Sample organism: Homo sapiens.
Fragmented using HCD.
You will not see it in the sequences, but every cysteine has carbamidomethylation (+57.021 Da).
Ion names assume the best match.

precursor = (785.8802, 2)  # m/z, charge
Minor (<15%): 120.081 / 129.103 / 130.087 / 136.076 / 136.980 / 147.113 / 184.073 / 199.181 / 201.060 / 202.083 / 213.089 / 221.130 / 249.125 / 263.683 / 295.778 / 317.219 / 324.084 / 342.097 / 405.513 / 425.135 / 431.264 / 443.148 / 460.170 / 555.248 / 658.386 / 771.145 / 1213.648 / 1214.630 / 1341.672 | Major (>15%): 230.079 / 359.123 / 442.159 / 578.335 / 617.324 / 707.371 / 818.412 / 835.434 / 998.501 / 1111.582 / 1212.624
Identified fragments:
998.501	y(8)+
1111.582	y(9)+
835.434	y(7)+
230.079	b(2)+
359.123	b(3)+
1212.624	y(10)+
818.412	y(7)-NH3+
442.159	b(4)-H2O+
707.371	y(6)+
578.335	y(5)+
460.170	b(4)+
431.264	y(4)+
1341.672	y(11)+
147.113	y(1)+
443.148	b(4)-NH3+
136.076	imm(Y)
317.219	y(3)+
555.248	b(5)-H2O+
202.083	a(2)+
342.097	b(3)-NH3+
129.103	y(1)-H2O+
130.087	y(1)-NH3+
120.081	imm(F)
Best hit: NDETLYQEFNGLK, 0.99
Molecular formula: C69H103N17O25 | Error: +9.4 ppm | Intensity explained: 80% | Backbone bonds with an ion: 10 of 12 | Source protein: Chitotriosidase-1 (CHIT1, Q13231) | Residues: 72-84